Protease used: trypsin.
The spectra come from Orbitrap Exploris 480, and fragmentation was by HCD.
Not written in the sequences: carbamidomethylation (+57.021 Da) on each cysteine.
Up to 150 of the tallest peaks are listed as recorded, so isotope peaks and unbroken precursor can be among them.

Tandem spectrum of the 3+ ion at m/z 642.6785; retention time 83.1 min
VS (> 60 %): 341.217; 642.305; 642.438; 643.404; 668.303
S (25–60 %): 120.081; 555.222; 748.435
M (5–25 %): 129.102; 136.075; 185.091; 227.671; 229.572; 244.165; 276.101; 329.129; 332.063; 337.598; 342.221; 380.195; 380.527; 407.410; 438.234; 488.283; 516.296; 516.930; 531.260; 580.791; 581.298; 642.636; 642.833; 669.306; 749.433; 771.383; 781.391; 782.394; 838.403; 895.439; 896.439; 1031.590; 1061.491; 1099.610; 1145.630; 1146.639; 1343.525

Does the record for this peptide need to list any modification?
No, none to report.

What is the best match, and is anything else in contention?
CPAPELLGGPSVFLFPPK (secure, 99%)

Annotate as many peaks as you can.
immonium F at 120.081 | y1-H2O at 129.102 | PS internal at 185.091 | y2 at 244.165 | b3 at 329.129 | y3 at 341.217 | y3 13C at 342.221 | y4 at 488.283 | y9 2+ at 516.296 | b5 at 555.222 | b6 at 668.303 | b6 13C at 669.306 | y6 at 748.435 | y6 13C at 749.433 | b7 at 781.391 | b7 13C at 782.394 | b8 at 838.403 | b9 at 895.439 | b9 13C at 896.439 | y9 at 1031.590 | b11-H2O at 1061.491 | y11 at 1145.630 | y11 13C at 1146.639